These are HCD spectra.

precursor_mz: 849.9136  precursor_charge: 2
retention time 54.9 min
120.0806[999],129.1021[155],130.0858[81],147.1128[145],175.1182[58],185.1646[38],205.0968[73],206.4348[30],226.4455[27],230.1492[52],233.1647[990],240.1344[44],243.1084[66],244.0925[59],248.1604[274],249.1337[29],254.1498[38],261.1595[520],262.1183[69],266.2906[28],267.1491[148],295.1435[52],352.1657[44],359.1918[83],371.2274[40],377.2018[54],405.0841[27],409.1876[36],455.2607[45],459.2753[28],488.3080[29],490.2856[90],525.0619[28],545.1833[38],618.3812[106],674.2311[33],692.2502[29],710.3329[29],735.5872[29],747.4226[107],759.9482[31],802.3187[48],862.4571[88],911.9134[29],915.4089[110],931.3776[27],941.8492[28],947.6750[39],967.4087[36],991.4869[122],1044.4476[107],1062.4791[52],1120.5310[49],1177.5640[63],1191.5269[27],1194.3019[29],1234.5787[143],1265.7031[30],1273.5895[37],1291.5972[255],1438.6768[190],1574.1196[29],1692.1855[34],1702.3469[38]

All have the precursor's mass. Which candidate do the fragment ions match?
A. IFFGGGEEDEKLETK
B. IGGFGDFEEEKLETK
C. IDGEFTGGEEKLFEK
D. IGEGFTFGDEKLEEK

Answer: A, IFFGGGEEDEKLETK. Matched ions (b and y): 14 for A, 6 for B, 1 for C and 1 for D.

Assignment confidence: 99%
Annotation: 147.1128 -> y1, 248.1604 -> y2, 377.2018 -> y3, 490.2856 -> y4, 618.3812 -> y5, 747.4226 -> y6, 862.4571 -> y7, 991.4869 -> y8, 1120.5310 -> y9, 1177.5640 -> y10, 1234.5787 -> y11, 1291.5972 -> y12, 1438.6768 -> y13, 261.1595 -> b2, 129.1021 -> y1-H2O, 130.0858 -> y1-NH3, 230.1492 -> y2-H2O, 359.1918 -> y3-H2O, 1273.5895 -> y12-H2O, 1191.5269 -> b11-H2O, 233.1647 -> a2, 205.0968 -> int(FG), 244.0925 -> int(GGE), 262.1183 -> int(FGG), 267.1491 -> int(FF-CO), 295.1435 -> int(FF), 352.1657 -> int(FFG), 371.2274 -> int(EKL), 409.1876 -> int(FFGG), 120.0806 -> Imm-F